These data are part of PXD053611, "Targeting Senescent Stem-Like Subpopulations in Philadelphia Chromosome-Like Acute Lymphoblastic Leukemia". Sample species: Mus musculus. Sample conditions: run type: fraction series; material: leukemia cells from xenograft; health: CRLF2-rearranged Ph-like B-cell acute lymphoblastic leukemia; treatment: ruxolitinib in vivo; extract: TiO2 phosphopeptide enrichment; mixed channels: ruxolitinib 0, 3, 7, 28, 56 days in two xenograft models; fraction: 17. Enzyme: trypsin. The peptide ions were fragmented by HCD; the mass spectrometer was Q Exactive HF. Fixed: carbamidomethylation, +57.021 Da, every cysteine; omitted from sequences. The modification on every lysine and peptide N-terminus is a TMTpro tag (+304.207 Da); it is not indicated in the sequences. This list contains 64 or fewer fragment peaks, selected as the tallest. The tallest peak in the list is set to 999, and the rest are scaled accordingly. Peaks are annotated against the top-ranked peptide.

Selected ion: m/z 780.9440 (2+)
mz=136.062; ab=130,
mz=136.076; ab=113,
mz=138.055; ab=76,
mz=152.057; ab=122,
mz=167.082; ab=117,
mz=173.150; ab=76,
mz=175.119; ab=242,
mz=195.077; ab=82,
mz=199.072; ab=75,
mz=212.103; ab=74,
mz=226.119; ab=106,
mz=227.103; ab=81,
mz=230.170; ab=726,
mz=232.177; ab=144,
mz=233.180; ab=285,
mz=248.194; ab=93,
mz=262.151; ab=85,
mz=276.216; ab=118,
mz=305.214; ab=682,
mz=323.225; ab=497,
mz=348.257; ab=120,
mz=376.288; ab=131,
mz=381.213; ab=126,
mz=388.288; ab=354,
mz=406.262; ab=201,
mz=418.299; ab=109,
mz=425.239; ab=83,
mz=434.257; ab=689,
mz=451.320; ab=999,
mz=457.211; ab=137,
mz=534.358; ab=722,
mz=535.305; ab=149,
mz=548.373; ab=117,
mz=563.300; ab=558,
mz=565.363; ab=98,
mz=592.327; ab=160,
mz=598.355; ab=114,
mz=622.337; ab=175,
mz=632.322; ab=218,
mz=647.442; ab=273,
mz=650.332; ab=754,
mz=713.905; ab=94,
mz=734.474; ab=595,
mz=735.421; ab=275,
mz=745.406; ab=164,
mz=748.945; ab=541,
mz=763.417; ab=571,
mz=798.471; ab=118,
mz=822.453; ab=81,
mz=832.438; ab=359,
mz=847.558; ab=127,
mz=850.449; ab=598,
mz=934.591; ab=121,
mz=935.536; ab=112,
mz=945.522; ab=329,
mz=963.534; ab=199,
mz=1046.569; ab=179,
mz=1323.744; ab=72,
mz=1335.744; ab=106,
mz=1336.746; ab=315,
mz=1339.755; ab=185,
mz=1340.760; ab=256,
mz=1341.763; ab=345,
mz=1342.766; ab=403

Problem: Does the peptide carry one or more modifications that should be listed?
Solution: Yes, it carries oxidation on M7.

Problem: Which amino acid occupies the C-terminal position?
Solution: It is lysine (K).

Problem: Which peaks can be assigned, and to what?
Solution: y1 at 451.320; b3 at 650.332; y2-CH4SO at 534.358; b1 at 434.257; whole tag at 305.214; b5 at 850.449; y4-CH4SO at 734.474; b4 at 763.417; b2 at 563.300; prec-CH4SO²⁺ at 748.945; b5-H2O at 832.438; b6-H2O at 945.522; a4 at 735.421; y3-CH4SO at 647.442; b3-H2O at 632.322; a1 at 406.262; b6 at 963.534; b7-CH4SO at 1046.569; a3 at 622.337; b4-H2O at 745.406; a2 at 535.305; y5-CH4SO at 847.558; y6-CH4SO at 934.591; y4 at 798.471; y2 at 598.355; a6 at 935.536; a5 at 822.453

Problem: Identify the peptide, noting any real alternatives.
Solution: EESISLM[Oxidation]K
Chance of being right: 0.99

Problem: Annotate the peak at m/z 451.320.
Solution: The ion observed at m/z 451.320 is y1. It represents the last residue (K), charge 1+.

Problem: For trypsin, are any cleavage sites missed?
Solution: No site was missed.

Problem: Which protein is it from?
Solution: Structural maintenance of chromosomes protein 3 (Smc3, Q9CW03), residues 173 to 180.

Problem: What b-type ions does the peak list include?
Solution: b1, b2, b3, b4, b5 and b6.